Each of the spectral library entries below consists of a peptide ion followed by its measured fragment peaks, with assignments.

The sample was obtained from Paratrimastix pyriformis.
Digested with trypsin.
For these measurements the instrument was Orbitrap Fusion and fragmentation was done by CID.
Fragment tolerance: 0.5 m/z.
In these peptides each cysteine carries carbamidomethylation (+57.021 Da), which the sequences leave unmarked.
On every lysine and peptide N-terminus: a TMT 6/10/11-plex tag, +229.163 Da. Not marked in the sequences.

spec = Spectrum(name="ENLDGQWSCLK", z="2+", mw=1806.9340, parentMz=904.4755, ions=[
    (343.43, 871),
    (359.28, 619),
    (376.30, 1333, "y1"),
    (456.28, 1309, "b2-NH3"),
    (473.15, 1619, "b2"),
    (586.28, 894, "b3"),
    (649.43, 1470, "y3"),
    (684.33, 587, "b4-NH3"),
    (701.42, 10000, "b4"),
    (736.37, 1758, "y4"),
    (758.24, 504, "b5"),
    (765.20, 1005),
    (818.69, 645),
    (826.65, 580),
    (830.99, 547),
    (850.90, 1654),
    (858.87, 1092),
    (868.96, 567),
    (872.51, 788),
    (886.61, 2241, "b6"),
    (895.69, 5796, "precursor-H2O^2+"),
    (896.48, 840),
    (922.57, 1858, "y5"),
    (1072.55, 847, "b7"),
    (1107.64, 8672, "y7"),
    (1108.58, 1257, "y7 M+1"),
    (1159.62, 688, "b8"),
    (1222.73, 1783, "y8"),
    (1335.89, 756, "y9"),
    (1351.69, 974),
    (1352.68, 3081),
    (1432.84, 1208, "b10 or y10-NH3"),
    (1449.96, 1300, "y10"),
    (1578.87, 825),
    (1633.96, 1036),
    (1649.88, 804),
    (1650.82, 587),
    (1651.92, 1925),
    (1652.79, 1061),
    (1653.80, 964)
])
Reliability: 99%

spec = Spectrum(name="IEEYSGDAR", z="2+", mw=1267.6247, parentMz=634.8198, ions=[
    (229.23, 269, "y2-NH3"),
    (230.25, 300),
    (246.18, 4351, "y2"),
    (247.13, 106),
    (315.26, 153, "a1"),
    (343.31, 289, "b1"),
    (472.26, 423, "b2"),
    (601.33, 714, "b3"),
    (602.61, 148),
    (613.77, 832),
    (625.78, 494, "precursor-H2O^2+"),
    (668.29, 419, "y6"),
    (764.34, 391, "b4"),
    (797.35, 378, "y7"),
    (851.45, 192, "b5"),
    (908.46, 160),
    (926.52, 710, "y8"),
    (1022.81, 249),
    (1023.64, 10000, "b7"),
    (1039.48, 117),
    (1094.59, 227, "b8"),
    (1110.59, 115),
    (1111.56, 156),
    (1112.58, 197),
    (1113.59, 370),
    (1114.61, 244)
])
Reliability: 99%

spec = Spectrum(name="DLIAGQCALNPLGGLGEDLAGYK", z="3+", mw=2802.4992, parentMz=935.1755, ions=[
    (376.33, 5205, "y1"),
    (539.27, 2966, "y2"),
    (571.29, 3142, "b3"),
    (586.53, 1863, "b9^2+"),
    (596.27, 10000, "y3"),
    (597.19, 3040, "y3 M+1"),
    (642.33, 2283, "b4"),
    (643.42, 2067),
    (667.29, 4990, "y4"),
    (760.02, 6299, "y13^2+"),
    (777.75, 1678),
    (805.33, 1764, "b14^2+"),
    (817.39, 1682, "y14^2+"),
    (827.37, 2830, "b6"),
    (828.64, 1680),
    (846.59, 1637),
    (862.26, 3823, "b15^2+"),
    (895.34, 2461, "y6"),
    (896.48, 1702, "y6 M+1"),
    (901.43, 1959),
    (1013.23, 2418),
    (1059.52, 1917),
    (1069.51, 6382, "b19^2+"),
    (1081.65, 5742, "y8 or y19^2+"),
    (1082.63, 2180),
    (1083.59, 3562),
    (1105.33, 8799),
    (1133.57, 3181, "b21^2+"),
    (1166.38, 1906),
    (1171.70, 5605, "b9"),
    (1172.79, 3345, "b9 M+1"),
    (1215.30, 2487),
    (1250.62, 1921),
    (1251.67, 1638),
    (1285.78, 7153, "b10"),
    (1286.79, 6089, "b10 M+1"),
    (1308.79, 2269, "y11"),
    (1309.78, 1721, "y11 M+1"),
    (1496.79, 1946),
    (1724.01, 1637)
])
Reliability: 99%